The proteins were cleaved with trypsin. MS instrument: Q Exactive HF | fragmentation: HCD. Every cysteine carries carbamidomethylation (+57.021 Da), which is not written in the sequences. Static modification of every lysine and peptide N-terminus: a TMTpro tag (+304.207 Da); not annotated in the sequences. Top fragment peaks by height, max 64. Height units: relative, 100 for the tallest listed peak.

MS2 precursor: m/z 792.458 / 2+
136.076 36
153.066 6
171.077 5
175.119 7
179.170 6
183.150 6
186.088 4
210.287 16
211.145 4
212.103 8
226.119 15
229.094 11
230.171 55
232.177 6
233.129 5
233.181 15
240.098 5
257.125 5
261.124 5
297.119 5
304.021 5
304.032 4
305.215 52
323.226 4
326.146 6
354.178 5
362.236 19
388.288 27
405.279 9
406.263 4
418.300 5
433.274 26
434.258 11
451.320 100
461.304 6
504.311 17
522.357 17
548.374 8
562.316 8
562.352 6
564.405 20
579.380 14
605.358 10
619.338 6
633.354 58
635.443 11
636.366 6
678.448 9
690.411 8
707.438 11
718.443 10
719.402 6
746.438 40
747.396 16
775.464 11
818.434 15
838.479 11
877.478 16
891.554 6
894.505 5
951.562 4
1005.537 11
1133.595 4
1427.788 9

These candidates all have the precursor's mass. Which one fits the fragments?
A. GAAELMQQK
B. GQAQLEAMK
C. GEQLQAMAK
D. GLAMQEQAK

GAAELMQQK, candidate A.

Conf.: very strong, 99%
Fragment matches: 451.320 y1, 633.354 b4, 305.215 cleaved tag, 746.438 b5, 433.274 b2, 362.236 b1, 504.311 b3, 877.478 b6, 579.380 y2, 1005.537 b7, 838.479 y4, 707.438 y3, 605.358 a4, 718.443 a5, 405.279 a2, 690.411 y3-NH3, 562.352 y2-NH3, 257.125 internal-QQ, 1133.595 b8, 951.562 y5